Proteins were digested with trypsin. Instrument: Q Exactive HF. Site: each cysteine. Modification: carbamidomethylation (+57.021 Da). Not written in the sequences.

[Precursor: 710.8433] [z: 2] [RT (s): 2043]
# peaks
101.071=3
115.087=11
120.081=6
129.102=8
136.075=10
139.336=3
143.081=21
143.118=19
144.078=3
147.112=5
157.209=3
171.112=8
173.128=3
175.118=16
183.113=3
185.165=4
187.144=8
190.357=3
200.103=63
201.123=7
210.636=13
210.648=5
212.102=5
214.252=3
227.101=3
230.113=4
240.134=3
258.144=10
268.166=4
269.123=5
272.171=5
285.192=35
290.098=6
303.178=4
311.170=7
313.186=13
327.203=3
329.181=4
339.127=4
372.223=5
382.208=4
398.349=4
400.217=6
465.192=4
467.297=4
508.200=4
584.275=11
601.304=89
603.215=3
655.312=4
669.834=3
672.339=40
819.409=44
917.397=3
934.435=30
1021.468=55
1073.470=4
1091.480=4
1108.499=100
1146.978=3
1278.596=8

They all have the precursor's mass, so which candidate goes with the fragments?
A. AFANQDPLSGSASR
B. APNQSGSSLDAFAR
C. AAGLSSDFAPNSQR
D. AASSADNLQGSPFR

C, peptide AAGLSSDFAPNSQR.

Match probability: 0.99
Fragment assignments: 101.071 Q immonium, 115.087 a2, 120.081 F immonium, 143.081 b2, 143.118 GL-CO internal, 171.112 GL internal, 173.128 LS-CO internal, 175.118 y1, 183.113 LS-H2O internal, 200.103 b3, 201.123 LS internal, 212.102 PN internal, 240.134 GLS-H2O internal, 258.144 GLS internal, 285.192 a4, 290.098 SSD internal, 303.178 y2, 313.186 b4, 329.181 AGLS internal, 372.223 a5, 382.208 b5-H2O, 400.217 b5, 601.304 y5, 655.312 y6-NH3, 672.339 y6, 819.409 y7, 934.435 y8, 1021.468 y9, 1091.480 y10-NH3, 1108.499 y10, 1278.596 y12